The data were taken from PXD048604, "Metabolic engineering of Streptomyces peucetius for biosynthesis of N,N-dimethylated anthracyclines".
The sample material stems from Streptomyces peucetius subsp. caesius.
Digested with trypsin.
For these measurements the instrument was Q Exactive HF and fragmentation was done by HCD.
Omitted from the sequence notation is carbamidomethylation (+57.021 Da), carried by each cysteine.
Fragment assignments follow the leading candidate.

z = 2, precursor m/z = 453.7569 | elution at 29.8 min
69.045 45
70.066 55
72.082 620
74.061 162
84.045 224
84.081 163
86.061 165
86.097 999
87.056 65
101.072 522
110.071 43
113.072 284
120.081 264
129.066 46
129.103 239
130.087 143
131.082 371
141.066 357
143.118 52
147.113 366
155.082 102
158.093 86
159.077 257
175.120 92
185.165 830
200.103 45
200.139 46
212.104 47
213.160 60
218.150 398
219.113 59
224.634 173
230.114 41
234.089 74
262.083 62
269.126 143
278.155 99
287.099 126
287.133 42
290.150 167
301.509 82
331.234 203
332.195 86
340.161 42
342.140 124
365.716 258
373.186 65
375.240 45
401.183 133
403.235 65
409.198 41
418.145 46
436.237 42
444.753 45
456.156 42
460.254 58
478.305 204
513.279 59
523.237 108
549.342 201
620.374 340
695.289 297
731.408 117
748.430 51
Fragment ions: 147.113 y1, 218.150 y2, 331.234 y3, 478.305 y4, 549.342 y5, 620.374 y6, 748.430 y7, 159.077 b2, 287.133 b3, 129.103 y1-H2O, 130.087 y1-NH3, 200.139 y2-H2O, 731.408 y7-NH3, 141.066 b2-H2O, 269.126 b3-H2O, 340.161 b4-H2O, 131.082 a2, 444.753 prec-H2O++, 200.103 internal-QA, 212.104 internal-TQ-H2O, 219.113 internal-AF, 230.114 internal-TQ, 290.150 internal-AAF, 332.195 internal-AFL, 403.235 internal-AAFL, 74.061 imm(T), 84.045 imm(Q-NH3), 84.081 imm(K-NH3), 86.097 imm(L/I), 101.072 imm(Q), 120.081 imm(F)
ID: GTQAAFLAK, probability 0.99
Modified residues: none
Mass error: +2.4 ppm
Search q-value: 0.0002
From protein: Adenylate kinase (adk, A0ABY6IA72)
Protein positions: 14-22
Taxon: Streptomyces peucetius
Measured neutral mass: 905.499 Da